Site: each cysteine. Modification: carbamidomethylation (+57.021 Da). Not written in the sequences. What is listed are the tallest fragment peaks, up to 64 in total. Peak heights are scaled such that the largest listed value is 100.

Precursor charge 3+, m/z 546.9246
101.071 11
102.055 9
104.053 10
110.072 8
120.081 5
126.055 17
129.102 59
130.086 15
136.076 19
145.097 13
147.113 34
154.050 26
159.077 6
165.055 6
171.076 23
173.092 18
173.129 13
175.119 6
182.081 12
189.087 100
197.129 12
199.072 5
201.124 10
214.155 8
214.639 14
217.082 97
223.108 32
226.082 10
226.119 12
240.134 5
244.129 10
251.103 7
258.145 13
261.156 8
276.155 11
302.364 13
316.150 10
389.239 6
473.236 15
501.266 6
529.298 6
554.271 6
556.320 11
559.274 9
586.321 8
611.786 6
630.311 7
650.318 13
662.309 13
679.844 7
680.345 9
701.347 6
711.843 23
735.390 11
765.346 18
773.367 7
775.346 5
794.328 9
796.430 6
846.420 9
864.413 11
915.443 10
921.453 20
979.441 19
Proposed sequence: SEVTDKDVDNM[Oxidation]IEK (99%)
Elemental formula: C66H111N17O29S
Calculated mass: 1637.7454 Da
Precursor error: +4.0 ppm
Explained intensity: 59%
Peak identities:
101.071 11 ?
102.055 9 E immonium
104.053 10 M immonium
110.072 8 ?
120.081 5 ?
126.055 17 ?
129.102 59 y1-H2O
130.086 15 y1-NH3
136.076 19 ?
145.097 13 ?
147.113 34 y1
154.050 26 ?
159.077 6 ?
165.055 6 ?
171.076 23 ?
173.092 18 ?
173.129 13 VT-CO internal
175.119 6 ?
182.081 12 ?
189.087 100 a2
197.129 12 ?
199.072 5 b2-H2O
201.124 10 VT internal
214.155 8 ?
214.639 14 ?
217.082 97 b2
223.108 32 ?
226.082 10 ?
226.119 12 ?
240.134 5 ?
244.129 10 DK internal
251.103 7 ?
258.145 13 y2-H2O
261.156 8 ?
276.155 11 y2
302.364 13 ?
316.150 10 b3
389.239 6 y3
473.236 15 ?
501.266 6 ?
529.298 6 ?
554.271 6 y9²⁺
556.320 11 ?
559.274 9 ?
586.321 8 y5-CH4SO
611.786 6 y10²⁺
630.311 7 y11-CH4SO²⁺
650.318 13 y5
662.309 13 y11²⁺
679.844 7 y12-CH4SO²⁺
680.345 9 y12-CH4SO²⁺+i
701.347 6 y6-CH4SO
711.843 23 y12²⁺
735.390 11 ?
765.346 18 y6
773.367 7 ?
775.346 5 b7
794.328 9 ?
796.430 6 ?
846.420 9 ?
864.413 11 y7
915.443 10 y8-CH4SO
921.453 20 ?
979.441 19 y8

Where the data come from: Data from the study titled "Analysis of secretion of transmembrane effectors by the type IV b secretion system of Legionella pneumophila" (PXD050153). In terms of species, the sample is from Legionella pneumophila. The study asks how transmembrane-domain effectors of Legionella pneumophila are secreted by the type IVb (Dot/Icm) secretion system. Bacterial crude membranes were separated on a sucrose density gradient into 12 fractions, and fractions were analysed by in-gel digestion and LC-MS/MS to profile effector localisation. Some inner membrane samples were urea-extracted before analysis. Proteins were proteolysed with trypsin. Recorded with HCD fragmentation (instrument: Q Exactive).